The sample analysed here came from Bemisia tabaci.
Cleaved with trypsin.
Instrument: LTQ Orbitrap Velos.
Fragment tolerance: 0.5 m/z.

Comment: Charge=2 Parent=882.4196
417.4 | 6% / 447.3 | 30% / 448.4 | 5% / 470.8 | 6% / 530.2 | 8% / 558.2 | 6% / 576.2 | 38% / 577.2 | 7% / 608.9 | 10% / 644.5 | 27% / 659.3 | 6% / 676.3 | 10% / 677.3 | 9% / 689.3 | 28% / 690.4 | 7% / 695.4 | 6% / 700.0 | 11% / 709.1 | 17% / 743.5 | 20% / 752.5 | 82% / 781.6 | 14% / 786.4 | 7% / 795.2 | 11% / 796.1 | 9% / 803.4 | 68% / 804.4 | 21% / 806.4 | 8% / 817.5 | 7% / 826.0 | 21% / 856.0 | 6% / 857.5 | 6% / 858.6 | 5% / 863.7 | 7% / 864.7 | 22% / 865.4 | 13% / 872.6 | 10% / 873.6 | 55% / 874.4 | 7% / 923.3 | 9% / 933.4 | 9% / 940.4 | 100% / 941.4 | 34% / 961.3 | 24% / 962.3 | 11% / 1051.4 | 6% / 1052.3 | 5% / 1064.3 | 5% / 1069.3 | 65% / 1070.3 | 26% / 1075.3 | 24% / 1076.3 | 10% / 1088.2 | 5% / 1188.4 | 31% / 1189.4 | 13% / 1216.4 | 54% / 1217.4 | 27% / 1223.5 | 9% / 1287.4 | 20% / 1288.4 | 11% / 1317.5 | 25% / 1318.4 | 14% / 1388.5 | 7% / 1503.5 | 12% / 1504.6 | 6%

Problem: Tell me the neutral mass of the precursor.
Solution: 1762.825 Da, calculated as (m/z − 1.00728) × 2.

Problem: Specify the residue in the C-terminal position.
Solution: The residue is arginine (R).

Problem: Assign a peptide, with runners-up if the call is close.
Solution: LFSEAFEHNIEANSR
Probability: 99%

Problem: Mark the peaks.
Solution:
576.2: y5
689.3: y6
803.4: y7
940.4: y8
470.8: y8++
1069.3: y9
1216.4: y10
608.9: y10++
1287.4: y11
644.5: y11++
1503.5: y13
752.5: y13++
826.0: y14++
961.3: b8
1075.3: b9
1188.4: b10
1317.5: b11
659.3: b11++
1388.5: b12
795.2: b14++
558.2: y5-H2O
923.3: y8-NH3
1051.4: y9-H2O
530.2: b5-H2O
873.6: precursor-H2O++
577.2: y5 iso1
690.4: y6 iso1
804.4: y7 iso1
941.4: y8 iso1
962.3: b8 iso1
1070.3: y9 iso1
1076.3: b9 iso1
1189.4: b10 iso1
1217.4: y10 iso1
1288.4: y11 iso1
1318.4: b11 iso1
1504.6: y13 iso1

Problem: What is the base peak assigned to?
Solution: What appears at m/z 940.4 is y8, namely the last 8 residues (HNIEANSR), charge 1+.

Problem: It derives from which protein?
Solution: Uncharacterized protein (BEMITA_LOCUS6367, A0A9P0CBI9), residues 209 to 223.

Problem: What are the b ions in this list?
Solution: b8, b9, b10, b11, b12 and b14.

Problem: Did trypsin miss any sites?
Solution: None.